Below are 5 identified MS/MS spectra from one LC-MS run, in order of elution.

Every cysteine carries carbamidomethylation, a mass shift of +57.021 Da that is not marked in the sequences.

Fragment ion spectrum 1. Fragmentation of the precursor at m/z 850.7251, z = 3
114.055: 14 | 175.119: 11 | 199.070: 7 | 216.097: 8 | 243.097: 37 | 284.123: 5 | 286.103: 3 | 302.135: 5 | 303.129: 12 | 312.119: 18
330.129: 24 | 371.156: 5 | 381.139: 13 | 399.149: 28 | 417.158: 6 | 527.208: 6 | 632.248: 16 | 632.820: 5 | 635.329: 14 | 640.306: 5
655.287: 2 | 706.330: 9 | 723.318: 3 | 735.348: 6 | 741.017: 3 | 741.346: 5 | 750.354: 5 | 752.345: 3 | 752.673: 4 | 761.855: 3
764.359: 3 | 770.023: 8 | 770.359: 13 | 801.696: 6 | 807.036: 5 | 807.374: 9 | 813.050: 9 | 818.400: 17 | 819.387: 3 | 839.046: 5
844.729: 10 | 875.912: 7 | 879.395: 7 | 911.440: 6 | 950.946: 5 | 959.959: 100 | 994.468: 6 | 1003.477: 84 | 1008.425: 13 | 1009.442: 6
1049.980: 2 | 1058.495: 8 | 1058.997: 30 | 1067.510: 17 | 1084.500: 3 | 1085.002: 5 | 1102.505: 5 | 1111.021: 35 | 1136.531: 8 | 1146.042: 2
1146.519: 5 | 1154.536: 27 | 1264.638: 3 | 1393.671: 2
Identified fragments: y(1) 175.119, y(5) 635.329, y(6) 750.354, y(7) 879.395, y(9) 1136.531, y(10) 1264.638, y(10)^2+ 632.820, y(11) 1393.671, y(12)^2+ 761.855, y(13)^2+ 818.400, y(14)^2+ 875.912, y(15)^2+ 911.440, y(16)^2+ 959.959, y(17)^2+ 1003.477, y(18)^2+ 1067.510, y(19)^2+ 1111.021, y(19)^3+ 741.017, y(20)^2+ 1154.536, y(20)^3+ 770.023, b(1) 114.055, b(2) 243.097, b(3) 330.129, b(4) 417.158, b(6) 632.248, y(16)-H2O^2+ 950.946, y(17)-H2O^2+ 994.468, y(18)-H2O^2+ 1058.495, y(18)-NH3^2+ 1058.997, y(19)-NH3^2+ 1102.505, b(3)-H2O 312.119, b(4)-H2O 399.149, b(5)-H2O 527.208, a(3) 302.135, precursor-H2O^3+ 844.729, int. SQ 216.097, int. PAD 284.123, int. SSQ 303.129, int. SPAD 371.156, int. PADLEE 655.287, y(19)^3+ iso1 741.346, y(20)^3+ iso1 770.359
Shortlist:
1. (ac)-AESSQSPADLEEKKEEDSNMKR (0.99)
Calculated mass: 2549.1551 Da

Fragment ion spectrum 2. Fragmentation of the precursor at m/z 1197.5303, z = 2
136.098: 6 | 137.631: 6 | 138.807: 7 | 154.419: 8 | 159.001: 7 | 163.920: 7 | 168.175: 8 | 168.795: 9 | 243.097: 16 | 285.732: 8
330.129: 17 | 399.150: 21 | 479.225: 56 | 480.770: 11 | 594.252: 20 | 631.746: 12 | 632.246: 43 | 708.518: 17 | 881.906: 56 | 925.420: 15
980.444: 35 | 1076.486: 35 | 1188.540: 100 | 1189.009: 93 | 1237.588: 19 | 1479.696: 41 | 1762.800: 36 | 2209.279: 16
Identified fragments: y(4) 479.225, y(5) 594.252, y(8) 980.444, y(10) 1237.588, y(12) 1479.696, y(15) 1762.800, y(15)^2+ 881.906, y(16)^2+ 925.420, y(19)^2+ 1076.486, b(2) 243.097, b(3) 330.129, b(6) 632.246, b(4)-H2O 399.150, precursor-H2O^2+ 1188.540, precursor-NH3^2+ 1189.009
Shortlist:
1. (ac)-AESSQSPADLEEKKEEDSNMK (0.90)
Calculated mass: 2393.0540 Da

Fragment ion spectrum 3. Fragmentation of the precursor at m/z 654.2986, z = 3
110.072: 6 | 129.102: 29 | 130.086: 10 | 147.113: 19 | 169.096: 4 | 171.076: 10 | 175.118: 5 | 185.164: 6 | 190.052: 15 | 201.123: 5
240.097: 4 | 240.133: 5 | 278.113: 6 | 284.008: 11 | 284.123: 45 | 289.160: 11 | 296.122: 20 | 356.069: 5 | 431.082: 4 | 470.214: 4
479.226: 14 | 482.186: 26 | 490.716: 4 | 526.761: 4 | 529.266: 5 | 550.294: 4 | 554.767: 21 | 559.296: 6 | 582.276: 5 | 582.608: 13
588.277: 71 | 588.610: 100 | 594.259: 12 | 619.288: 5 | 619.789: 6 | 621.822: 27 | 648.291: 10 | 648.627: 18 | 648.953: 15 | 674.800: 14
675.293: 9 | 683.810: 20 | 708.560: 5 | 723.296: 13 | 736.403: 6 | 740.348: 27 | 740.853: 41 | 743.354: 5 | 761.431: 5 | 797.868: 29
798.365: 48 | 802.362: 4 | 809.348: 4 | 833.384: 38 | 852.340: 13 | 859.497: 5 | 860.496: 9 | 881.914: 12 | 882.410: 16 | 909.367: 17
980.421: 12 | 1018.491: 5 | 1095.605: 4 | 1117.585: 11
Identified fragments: y(1) 147.113, y(4) 479.226, y(5) 594.259, y(6) 723.296, y(7) 852.340, y(8) 980.421, y(8)^2+ 490.716, y(9)^2+ 554.767, y(10)^2+ 619.288, y(11)^2+ 683.810, y(12)^2+ 740.348, y(13)^2+ 797.868, y(14)^2+ 833.384, y(15)^2+ 881.914, y(15)^3+ 588.277, b(3) 296.122, b(5) 482.186, b(11)^2+ 619.789, y(1)-H2O 129.102, y(1)-NH3 130.086, y(11)-H2O^2+ 674.800, y(11)-NH3^2+ 675.293, b(3)-H2O 278.113, a(2) 171.076, precursor-H2O^3+ 648.291, precursor-NH3^3+ 648.627, int. PAD 284.123, y(15)^3+ iso1 588.610, y(12)^2+ iso1 740.853, y(13)^2+ iso1 798.365, y(15)^2+ iso1 882.410
Shortlist:
1. (pyro)-QSPADLEEKKEEDSNMK (0.99)
Calculated mass: 1959.8732 Da

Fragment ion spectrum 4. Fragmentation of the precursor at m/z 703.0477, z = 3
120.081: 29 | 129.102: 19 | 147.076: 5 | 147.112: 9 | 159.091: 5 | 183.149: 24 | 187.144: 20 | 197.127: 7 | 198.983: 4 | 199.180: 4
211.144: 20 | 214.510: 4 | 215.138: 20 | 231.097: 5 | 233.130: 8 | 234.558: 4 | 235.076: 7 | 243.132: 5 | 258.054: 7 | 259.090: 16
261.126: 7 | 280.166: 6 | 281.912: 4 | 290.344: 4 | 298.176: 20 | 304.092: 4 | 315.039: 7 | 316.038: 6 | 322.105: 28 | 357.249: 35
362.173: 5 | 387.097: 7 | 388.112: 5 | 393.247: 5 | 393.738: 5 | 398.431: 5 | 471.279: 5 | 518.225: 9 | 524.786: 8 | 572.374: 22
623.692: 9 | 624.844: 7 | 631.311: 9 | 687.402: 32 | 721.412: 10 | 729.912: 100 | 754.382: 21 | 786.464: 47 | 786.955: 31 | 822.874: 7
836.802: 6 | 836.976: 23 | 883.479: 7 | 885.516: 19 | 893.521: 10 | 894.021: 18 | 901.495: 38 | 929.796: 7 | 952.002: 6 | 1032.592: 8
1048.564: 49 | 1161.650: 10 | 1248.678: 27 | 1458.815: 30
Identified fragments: y(1) 147.112, y(3) 357.249, y(5) 572.374, y(6) 687.402, y(7) 786.464, y(7)^2+ 393.738, y(8) 901.495, y(9) 1048.564, y(9)^2+ 524.786, y(10) 1161.650, y(11) 1248.678, y(11)^2+ 624.844, y(13) 1458.815, y(13)^2+ 729.912, y(15)^2+ 836.976, y(16)^2+ 893.521, b(3) 322.105, y(1)-H2O 129.102, y(8)-H2O 883.479, b(3)-H2O 304.092, b(5)-H2O 518.225, b(6)-H2O 631.311, a(2) 147.076, int. LP-CO 183.149, int. LT-CO 187.144, int. LT-H2O 197.127, int. LP 211.144, int. LT 215.138, int. M(ox)L-CO 233.130, int. SM(ox) 235.076, int. M(ox)L 261.126, int. PLS-H2O 280.166, int. PLS 298.176, int. M(ox)LT 362.173, imm(F) 120.081, y(16)^2+ iso1 894.021
Shortlist:
1. SSM(ox)LTLPLSLFDVDSKPLK (0.99)
Calculated mass: 2106.1282 Da

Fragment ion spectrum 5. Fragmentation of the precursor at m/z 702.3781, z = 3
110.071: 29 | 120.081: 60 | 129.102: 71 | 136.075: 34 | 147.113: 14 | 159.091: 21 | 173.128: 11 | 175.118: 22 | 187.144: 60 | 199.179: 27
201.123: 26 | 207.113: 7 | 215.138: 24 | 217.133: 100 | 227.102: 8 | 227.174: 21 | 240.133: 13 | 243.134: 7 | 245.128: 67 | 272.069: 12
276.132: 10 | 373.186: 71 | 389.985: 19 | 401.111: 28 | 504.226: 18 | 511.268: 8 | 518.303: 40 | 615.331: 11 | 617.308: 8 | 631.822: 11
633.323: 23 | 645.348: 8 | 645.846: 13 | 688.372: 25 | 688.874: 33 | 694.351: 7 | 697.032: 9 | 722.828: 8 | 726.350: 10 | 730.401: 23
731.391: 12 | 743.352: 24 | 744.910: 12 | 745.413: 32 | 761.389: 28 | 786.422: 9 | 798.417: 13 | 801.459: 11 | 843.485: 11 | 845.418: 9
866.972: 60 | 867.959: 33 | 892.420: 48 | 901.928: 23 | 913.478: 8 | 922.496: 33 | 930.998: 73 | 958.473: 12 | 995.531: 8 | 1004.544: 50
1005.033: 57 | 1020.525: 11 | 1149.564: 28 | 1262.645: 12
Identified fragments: y(1) 147.113, y(4) 518.303, y(5) 633.323, y(6) 761.389, y(7) 892.420, y(8) 1020.525, y(9) 1149.564, y(10) 1262.645, y(10)^2+ 631.822, y(11)^2+ 688.372, y(12)^2+ 744.910, y(13)^2+ 801.459, y(14)^2+ 866.972, y(15)^2+ 930.998, y(16)^2+ 1004.544, b(2) 245.128, b(3) 373.186, b(4) 504.226, b(5) 617.308, b(6) 730.401, b(7) 843.485, y(1)-H2O 129.102, y(5)-H2O 615.331, y(15)-NH3^2+ 922.496, y(16)-H2O^2+ 995.531, a(2) 217.133, int. LL-CO 199.179, int. LE-CO 215.138, int. LL 227.174, int. LE 243.134, int. FQ 276.132, imm(F) 120.081, y(11)^2+ iso1 688.874
Shortlist:
1. PFQMLLLLEKMQDSRQK (0.99)
Calculated mass: 2104.1173 Da

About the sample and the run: The biological source of the sample is Homo sapiens. Method used for fragmentation: HCD.